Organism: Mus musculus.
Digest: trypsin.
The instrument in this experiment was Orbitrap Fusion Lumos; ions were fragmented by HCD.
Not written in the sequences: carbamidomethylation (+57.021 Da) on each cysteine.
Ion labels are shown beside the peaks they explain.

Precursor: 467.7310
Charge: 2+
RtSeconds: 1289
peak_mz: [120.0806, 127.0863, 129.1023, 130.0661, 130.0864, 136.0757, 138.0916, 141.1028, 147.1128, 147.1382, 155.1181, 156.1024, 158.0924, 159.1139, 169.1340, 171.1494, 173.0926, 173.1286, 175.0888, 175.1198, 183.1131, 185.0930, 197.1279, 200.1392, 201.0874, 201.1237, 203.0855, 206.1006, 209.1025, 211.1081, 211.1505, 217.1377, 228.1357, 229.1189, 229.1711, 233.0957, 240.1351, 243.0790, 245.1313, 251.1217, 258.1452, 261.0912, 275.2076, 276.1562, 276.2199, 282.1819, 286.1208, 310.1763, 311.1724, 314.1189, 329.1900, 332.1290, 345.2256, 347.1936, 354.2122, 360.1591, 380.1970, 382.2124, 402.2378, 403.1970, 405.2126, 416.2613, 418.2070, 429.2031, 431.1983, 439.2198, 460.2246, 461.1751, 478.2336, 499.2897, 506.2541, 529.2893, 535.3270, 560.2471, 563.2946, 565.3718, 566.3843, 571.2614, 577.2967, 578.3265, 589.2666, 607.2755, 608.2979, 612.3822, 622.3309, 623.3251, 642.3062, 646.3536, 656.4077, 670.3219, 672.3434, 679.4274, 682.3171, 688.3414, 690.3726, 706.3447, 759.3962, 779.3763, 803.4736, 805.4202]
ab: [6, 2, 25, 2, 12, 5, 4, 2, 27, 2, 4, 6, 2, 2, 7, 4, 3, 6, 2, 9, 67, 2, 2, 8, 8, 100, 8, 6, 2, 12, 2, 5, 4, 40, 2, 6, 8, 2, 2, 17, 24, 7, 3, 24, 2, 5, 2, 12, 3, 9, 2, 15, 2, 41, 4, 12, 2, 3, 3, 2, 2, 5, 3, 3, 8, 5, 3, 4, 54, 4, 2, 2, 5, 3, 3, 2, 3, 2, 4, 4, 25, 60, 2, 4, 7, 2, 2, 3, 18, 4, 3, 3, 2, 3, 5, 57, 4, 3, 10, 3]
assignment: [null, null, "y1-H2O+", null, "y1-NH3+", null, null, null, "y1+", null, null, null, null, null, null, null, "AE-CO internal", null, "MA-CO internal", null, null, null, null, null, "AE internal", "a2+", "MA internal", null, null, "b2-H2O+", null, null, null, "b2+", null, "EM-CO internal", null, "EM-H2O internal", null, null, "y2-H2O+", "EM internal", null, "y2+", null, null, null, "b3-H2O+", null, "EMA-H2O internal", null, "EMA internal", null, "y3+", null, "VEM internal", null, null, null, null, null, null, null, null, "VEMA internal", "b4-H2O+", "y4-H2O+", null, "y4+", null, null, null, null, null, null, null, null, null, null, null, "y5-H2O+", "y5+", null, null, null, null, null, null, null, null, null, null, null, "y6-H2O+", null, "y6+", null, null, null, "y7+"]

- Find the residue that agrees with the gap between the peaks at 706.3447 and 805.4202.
  Observed difference: 99.0755. Matching residue: valine (V). Residue mass: 99.0684.

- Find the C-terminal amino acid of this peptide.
  Residue: lysine (K).

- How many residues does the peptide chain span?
  Length: 8 residues.

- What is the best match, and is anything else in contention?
  EVVEMAEK
Confidence: 99%

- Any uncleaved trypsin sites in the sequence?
  None were missed.

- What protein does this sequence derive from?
  Phytanoyl-CoA dioxygenase, peroxisomal (Phyh, O35386), residues 303 to 310.